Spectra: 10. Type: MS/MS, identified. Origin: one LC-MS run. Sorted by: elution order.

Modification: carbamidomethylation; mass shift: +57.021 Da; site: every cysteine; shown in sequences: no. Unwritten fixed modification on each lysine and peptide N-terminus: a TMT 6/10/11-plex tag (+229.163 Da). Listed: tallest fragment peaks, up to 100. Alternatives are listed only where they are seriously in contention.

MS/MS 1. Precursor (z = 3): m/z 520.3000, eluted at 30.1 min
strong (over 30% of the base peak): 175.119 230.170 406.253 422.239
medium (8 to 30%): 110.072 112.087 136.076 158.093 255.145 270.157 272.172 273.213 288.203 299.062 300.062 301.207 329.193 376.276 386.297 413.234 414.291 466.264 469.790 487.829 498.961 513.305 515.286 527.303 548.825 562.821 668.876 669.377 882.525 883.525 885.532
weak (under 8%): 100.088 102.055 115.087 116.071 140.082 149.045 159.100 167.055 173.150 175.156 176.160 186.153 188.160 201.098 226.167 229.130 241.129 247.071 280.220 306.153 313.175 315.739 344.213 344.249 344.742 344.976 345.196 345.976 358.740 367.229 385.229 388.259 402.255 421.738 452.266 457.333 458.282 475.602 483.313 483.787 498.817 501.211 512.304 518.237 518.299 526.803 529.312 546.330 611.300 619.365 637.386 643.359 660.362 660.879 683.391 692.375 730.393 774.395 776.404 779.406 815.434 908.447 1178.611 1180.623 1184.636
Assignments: E immonium at 102.055, R-17 immonium at 112.087, Y immonium at 136.076, y1-17 at 158.093, y1 at 175.119, intact tag at 230.170, b2^2 at 358.740, b3^2 at 402.255, b4^2 at 483.787, precursor-64^3 at 498.961, b5-18^2 at 518.299, b5^2 at 527.303, y5-64 at 529.312, b6^2 at 562.821, b7^2 at 619.365, y6-64 at 692.375, y7-64 at 779.406, y8-64 at 908.447
Rank 1: KESYSALM[+15.9949]R, probable

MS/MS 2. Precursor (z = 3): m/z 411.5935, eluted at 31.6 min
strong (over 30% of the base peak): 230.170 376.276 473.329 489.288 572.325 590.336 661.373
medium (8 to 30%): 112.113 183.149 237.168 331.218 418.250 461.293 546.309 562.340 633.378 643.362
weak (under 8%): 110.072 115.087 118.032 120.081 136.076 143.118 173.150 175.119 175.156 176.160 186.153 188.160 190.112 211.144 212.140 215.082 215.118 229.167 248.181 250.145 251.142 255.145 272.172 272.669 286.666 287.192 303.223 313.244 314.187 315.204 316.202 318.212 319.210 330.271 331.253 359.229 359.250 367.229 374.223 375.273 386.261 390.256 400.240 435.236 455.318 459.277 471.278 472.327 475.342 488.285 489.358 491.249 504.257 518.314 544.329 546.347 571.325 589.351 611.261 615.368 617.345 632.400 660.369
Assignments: intact tag at 230.170, y2^2 at 237.168, a1 at 303.223, b1 at 331.218, y1-17 at 359.250, y1 at 376.276, a2 at 390.256, b2-18 at 400.240, b2 at 418.250, y2-18 at 455.318, a3 at 461.293, b3-18 at 471.278, y2 at 473.329, b3 at 489.288, a4 at 562.340, b4-18 at 572.325, b4 at 590.336, a5 at 633.378, b5-18 at 643.362, b5 at 661.373
Rank 1: TSATAVPK, confident

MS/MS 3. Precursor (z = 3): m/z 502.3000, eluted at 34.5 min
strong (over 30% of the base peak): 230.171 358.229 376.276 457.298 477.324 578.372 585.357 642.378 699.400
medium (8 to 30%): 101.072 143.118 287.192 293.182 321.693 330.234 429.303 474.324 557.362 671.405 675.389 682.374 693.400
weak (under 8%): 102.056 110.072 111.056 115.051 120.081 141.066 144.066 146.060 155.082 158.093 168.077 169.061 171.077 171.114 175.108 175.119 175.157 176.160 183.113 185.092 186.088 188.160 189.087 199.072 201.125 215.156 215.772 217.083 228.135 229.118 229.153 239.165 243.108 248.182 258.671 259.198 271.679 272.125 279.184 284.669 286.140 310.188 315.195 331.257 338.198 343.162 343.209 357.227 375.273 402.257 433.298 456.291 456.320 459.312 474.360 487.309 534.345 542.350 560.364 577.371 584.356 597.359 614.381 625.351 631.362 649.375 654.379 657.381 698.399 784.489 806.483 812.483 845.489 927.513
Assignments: Q immonium at 101.072, internal GG at 115.051, internal AV-28 at 143.118, internal QG-28 at 158.093, internal AV at 171.114, internal QG at 186.088, internal DT-28 at 189.087, internal DT-18 at 199.072, internal LD-28 at 201.125, internal DT at 217.083, internal VQ at 228.135, internal LD at 229.118, intact tag at 230.171, y2^2 at 239.165, internal QGG at 243.108, a1 at 259.198, internal GLD at 286.140, b1 at 287.192, a2 at 330.234, y4-18^2 at 338.198, internal GGLD at 343.162, b2 at 358.229, y1 at 376.276, a3 at 429.303, b3 at 457.298, y2-18 at 459.312, y2 at 477.324, a4 at 557.362, y3-18 at 560.364, y3 at 578.372, b4 at 585.357, a5 at 614.381, b5-17 at 625.351, b5 at 642.378, a6 at 671.405, y4-18 at 675.389, b6-17 at 682.374, y4 at 693.400, b6 at 699.400, a7 at 784.489, y5 at 806.483, b7 at 812.483, y6-18 at 845.489, b8 at 927.513
Rank 1: GAVQGGLDTTK, confident

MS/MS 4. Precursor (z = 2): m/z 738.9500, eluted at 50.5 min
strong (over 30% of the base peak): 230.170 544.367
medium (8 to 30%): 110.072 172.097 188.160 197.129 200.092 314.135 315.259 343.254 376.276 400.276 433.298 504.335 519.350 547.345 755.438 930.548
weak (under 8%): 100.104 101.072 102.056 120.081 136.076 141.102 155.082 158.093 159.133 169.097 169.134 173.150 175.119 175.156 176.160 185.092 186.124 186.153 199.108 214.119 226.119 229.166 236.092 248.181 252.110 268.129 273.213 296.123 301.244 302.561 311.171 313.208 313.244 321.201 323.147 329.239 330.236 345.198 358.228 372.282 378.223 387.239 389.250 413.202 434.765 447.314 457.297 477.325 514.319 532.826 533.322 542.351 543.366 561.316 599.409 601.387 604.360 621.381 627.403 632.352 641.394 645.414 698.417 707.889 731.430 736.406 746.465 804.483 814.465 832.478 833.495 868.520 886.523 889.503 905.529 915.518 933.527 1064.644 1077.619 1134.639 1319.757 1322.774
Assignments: F immonium at 120.081, intact tag at 230.170, a1 at 315.259, b1 at 343.254, a2 at 372.282, y1 at 376.276, b2 at 400.276, y2 at 447.314, a3 at 519.350, y3 at 544.367, b3 at 547.345, y4-18 at 627.403, y4 at 645.414, b5 at 731.430, y5 at 746.465, a6 at 804.483, b6-18 at 814.465, b6 at 832.478, y6 at 833.495, a7 at 905.529, b7-18 at 915.518, y7 at 930.548, b7 at 933.527, y8 at 1077.619, y9 at 1134.639
Rank 1: IGFPSTTPAK, confident

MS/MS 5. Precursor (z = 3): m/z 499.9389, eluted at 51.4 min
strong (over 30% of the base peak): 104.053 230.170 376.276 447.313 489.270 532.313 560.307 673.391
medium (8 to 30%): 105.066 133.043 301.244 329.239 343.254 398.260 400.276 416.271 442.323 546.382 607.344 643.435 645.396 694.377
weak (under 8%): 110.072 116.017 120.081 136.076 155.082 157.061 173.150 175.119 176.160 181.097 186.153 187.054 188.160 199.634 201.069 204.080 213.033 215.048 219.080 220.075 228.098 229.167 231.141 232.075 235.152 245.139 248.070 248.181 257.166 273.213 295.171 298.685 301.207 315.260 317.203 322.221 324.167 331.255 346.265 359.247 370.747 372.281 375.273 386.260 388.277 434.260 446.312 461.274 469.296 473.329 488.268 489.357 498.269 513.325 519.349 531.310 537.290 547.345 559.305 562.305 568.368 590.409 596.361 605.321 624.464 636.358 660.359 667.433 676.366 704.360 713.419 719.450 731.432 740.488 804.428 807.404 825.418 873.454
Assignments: M immonium at 104.053, C(cam) immonium at 133.043, internal MS-18 at 201.069, internal CA-28 at 204.080, internal MS at 219.080, internal SC-28 at 220.075, intact tag at 230.170, internal CA at 232.075, internal SC at 248.070, a1 at 301.244, b1 at 329.239, y1-17 at 359.247, y1 at 376.276, y2 at 447.313, a2 at 461.274, b2 at 489.270, a3 at 532.313, b3 at 560.307, y3 at 607.344, a4 at 645.396, b4 at 673.391, y4-18 at 676.366, y4 at 694.377, b5 at 804.428, y5-18 at 807.404, y5 at 825.418, b6-18 at 873.454
Rank 1: VCALMSCAK, confident

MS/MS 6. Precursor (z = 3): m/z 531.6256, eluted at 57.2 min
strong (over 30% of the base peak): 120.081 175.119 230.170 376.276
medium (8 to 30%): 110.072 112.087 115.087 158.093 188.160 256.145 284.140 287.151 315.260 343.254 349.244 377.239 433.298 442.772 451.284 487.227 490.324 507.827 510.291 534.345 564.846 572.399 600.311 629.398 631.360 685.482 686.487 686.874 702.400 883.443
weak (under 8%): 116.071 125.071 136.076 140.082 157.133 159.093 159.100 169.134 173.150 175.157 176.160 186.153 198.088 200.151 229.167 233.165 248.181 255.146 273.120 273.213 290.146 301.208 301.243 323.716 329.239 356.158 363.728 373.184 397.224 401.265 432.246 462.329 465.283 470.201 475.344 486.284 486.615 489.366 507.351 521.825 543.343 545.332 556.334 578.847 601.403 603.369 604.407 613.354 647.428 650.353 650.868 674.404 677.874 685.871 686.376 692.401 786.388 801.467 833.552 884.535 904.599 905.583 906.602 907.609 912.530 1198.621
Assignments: R-17 immonium at 112.087, F immonium at 120.081, y1-17 at 158.093, W immonium at 159.093, y1 at 175.119, intact tag at 230.170, y2-17 at 273.120, y2 at 290.146, a1 at 315.260, b3^2 at 323.716, b1 at 343.254, b4-17^2 at 363.728, y3-64 at 373.184, internal PWL at 397.224, a2 at 462.329, b5^2 at 465.283, y4-64 at 487.227, b2 at 490.324, precursor-64^3 at 510.291, b6^2 at 521.825, b7^2 at 578.847, y5-64 at 600.311, b3-17 at 629.398, y6-64 at 786.388, y7-64 at 883.443, b5-17 at 912.530
Rank 1: LFRPWLNM[+15.9949]DR, confident

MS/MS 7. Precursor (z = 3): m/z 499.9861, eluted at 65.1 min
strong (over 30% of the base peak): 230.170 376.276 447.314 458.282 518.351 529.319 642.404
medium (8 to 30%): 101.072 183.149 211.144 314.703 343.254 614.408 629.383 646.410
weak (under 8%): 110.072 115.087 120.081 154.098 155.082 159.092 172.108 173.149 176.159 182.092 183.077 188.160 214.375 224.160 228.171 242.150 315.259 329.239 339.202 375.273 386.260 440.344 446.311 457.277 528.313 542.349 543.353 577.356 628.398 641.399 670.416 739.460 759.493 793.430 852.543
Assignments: Q immonium at 101.072, internal IP-28 at 183.149, internal IP at 211.144, y2^2 at 224.160, intact tag at 230.170, internal IQ at 242.150, a1 at 315.259, internal PIQ at 339.202, b1 at 343.254, y1 at 376.276, y2 at 447.314, b2 at 458.282, y3 at 518.351, b3 at 529.319, a4 at 614.408, y4-18 at 628.398, y4-17 at 629.383, b4 at 642.404, y4 at 646.410, b5 at 739.460, y5 at 759.493, b6 at 852.543
Rank 1: LDAIPIQAAK, confident

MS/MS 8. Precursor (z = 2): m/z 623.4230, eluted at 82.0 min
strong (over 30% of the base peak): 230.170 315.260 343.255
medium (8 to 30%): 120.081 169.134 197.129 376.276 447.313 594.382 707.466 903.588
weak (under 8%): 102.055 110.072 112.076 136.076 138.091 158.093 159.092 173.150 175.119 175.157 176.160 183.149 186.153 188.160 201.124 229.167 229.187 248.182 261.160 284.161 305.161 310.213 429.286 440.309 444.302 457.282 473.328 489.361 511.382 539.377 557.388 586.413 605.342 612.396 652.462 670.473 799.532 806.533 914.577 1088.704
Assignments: F immonium at 120.081, internal PV-28 at 169.134, internal PV at 197.129, intact tag at 230.170, internal IF at 261.160, internal PVI at 310.213, a1 at 315.260, b1 at 343.255, y1 at 376.276, b2 at 440.309, y2 at 447.313, internal PVIF at 457.282, a3 at 511.382, b3 at 539.377, y3 at 594.382, b4 at 652.462, y4 at 707.466, b5 at 799.532, y5 at 806.533, y6 at 903.588
Rank 1: LPVIFAK, confident

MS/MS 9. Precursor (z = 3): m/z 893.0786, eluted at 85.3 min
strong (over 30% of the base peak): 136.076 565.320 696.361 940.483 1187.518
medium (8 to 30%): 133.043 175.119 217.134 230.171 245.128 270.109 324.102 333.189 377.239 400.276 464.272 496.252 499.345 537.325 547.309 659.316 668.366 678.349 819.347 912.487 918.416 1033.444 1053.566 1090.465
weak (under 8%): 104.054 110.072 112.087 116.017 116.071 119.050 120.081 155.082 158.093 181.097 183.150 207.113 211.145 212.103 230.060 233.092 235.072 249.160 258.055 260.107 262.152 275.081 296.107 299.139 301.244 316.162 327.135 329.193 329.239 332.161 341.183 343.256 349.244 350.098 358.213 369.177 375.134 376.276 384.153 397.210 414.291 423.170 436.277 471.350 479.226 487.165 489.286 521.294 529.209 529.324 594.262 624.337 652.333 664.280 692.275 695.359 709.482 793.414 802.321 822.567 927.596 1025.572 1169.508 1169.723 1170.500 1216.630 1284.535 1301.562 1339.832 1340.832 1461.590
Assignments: M immonium at 104.054, R-17 immonium at 112.087, F immonium at 120.081, C(cam) immonium at 133.043, Y immonium at 136.076, internal PG at 155.082, y1-17 at 158.093, y1 at 175.119, internal NP at 212.103, intact tag at 230.171, y2-17 at 245.128, internal VC at 260.107, y2 at 262.152, internal PGD at 270.109, internal CN at 275.081, internal YC-28 at 296.107, internal YY-28 at 299.139, y3-17 at 316.162, internal YC at 324.102, internal YY at 327.135, y3 at 333.189, a1 at 349.244, internal PFL at 358.213, internal PGDV at 369.177, internal DVC at 375.134, b1 at 377.239, internal NPGD at 384.153, internal VCY at 423.170, a2 at 436.277, b2 at 464.272, y4-17 at 479.226, internal CYY at 487.165, y4 at 496.252, internal PGDVC at 529.209, a3 at 537.325, b3-18 at 547.309, b3 at 565.320, y10^2 at 594.262, y5 at 659.316, a4 at 668.366, b4-18 at 678.349, internal PGDVCY at 692.275, b4 at 696.361, b5 at 793.414, y6-17 at 802.321, y6 at 819.347, a6 at 912.487, y7 at 918.416, b6 at 940.483, a7 at 1025.572, y8 at 1033.444, b7 at 1053.566, y9 at 1090.465, y10-18 at 1169.508, y10-17 at 1170.500, y10 at 1187.518, b8 at 1216.630, y11-17 at 1284.535, y11 at 1301.562, y12 at 1461.590
Rank 1: FSTMPFLYCNPGDVCYYASR, confident
Likely also present: VAVPLLSSGGQVAVLELQKPGR, 3+, precursor 892.88. Ions: y3 at 329.193, b2 at 400.276, b3 at 499.345, b5 at 709.482, b6 at 822.567, y6 at 927.596, y8 at 1169.723, y10 at 1339.832

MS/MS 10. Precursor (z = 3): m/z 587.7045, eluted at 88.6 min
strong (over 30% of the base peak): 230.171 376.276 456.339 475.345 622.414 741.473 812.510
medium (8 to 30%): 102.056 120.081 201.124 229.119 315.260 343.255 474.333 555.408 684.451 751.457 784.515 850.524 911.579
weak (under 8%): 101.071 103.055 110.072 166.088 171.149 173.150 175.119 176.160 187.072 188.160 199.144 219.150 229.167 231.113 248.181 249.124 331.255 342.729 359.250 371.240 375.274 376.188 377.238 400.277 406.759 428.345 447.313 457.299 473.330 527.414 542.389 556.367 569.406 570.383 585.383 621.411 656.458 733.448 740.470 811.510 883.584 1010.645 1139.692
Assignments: E immonium at 102.056, F immonium at 120.081, internal VV-28 at 171.149, internal EG at 187.072, internal VV at 199.144, internal VE-28 at 201.124, internal VE at 229.119, intact tag at 230.171, a1 at 315.260, b1 at 343.255, y1-17 at 359.250, internal VEF at 376.188, y1 at 376.276, a2 at 428.345, b2 at 456.339, y2 at 475.345, a3 at 527.414, b3 at 555.408, y3 at 622.414, a4 at 656.458, b4 at 684.451, y4-18 at 733.448, b5 at 741.473, y4 at 751.457, a6 at 784.515, b6 at 812.510, y5 at 850.524, a7 at 883.584, b7 at 911.579, b8 at 1010.645, b9 at 1139.692
Rank 1: LIVEGAVVEFVK, confident

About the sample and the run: The origin of the sample is Mus musculus. The digest was prepared with trypsin. The data come from Q Exactive HF.